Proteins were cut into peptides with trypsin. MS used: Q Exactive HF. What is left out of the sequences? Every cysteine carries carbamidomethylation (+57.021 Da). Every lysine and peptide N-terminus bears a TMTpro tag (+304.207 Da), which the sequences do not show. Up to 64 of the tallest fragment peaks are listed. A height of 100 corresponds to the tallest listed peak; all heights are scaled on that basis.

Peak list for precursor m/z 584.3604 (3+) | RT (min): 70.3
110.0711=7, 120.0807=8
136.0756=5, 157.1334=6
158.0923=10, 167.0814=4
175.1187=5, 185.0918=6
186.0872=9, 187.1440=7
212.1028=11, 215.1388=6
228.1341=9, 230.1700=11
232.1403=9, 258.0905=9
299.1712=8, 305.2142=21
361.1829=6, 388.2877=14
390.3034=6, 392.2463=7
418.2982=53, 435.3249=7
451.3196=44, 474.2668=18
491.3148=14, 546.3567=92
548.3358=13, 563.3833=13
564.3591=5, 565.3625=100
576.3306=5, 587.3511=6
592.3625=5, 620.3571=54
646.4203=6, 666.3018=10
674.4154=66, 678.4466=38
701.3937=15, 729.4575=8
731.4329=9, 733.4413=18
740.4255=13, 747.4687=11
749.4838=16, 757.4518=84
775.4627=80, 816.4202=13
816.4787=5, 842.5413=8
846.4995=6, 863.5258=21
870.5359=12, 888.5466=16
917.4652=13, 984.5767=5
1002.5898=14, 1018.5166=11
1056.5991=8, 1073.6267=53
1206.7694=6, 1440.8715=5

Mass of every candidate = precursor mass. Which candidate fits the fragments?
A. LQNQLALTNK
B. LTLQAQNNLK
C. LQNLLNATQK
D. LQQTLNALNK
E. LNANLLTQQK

Select D (LQQTLNALNK). The number of matched b and y ions is 4 for A, 4 for B, 3 for C, 12 for D and 2 for E.

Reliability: very strong
Peak annotations:
| m/z | ion |
|---|---|
| 451.3196 | y1 +K |
| 565.3625 | y2 +N |
| 678.4466 | y3 +L |
| 749.4838 | y4 +A |
| 863.5258 | y5 +N |
| 418.2982 | b1 +L |
| 546.3567 | b2 +Q |
| 674.4154 | b3 +Q |
| 775.4627 | b4 +T |
| 888.5466 | b5 +L |
| 1002.5898 | b6 +N |
| 1073.6267 | b7 +A |
| 548.3358 | y2-NH3 |
| 846.4995 | y5-NH3 |
| 757.4518 | b4-H2O |
| 870.5359 | b5-H2O |
| 984.5767 | b6-H2O |
| 1056.5991 | b7-NH3 |
| 390.3034 | a1 |
| 646.4203 | a3 |
| 747.4687 | a4 |
| 158.0923 | int NA-CO |
| 186.0872 | int NA |
| 187.1440 | int TL-CO |
| 215.1388 | int TL |
| 228.1341 | int LN |
| 299.1712 | int LNA |
| 305.2142 | tag ion |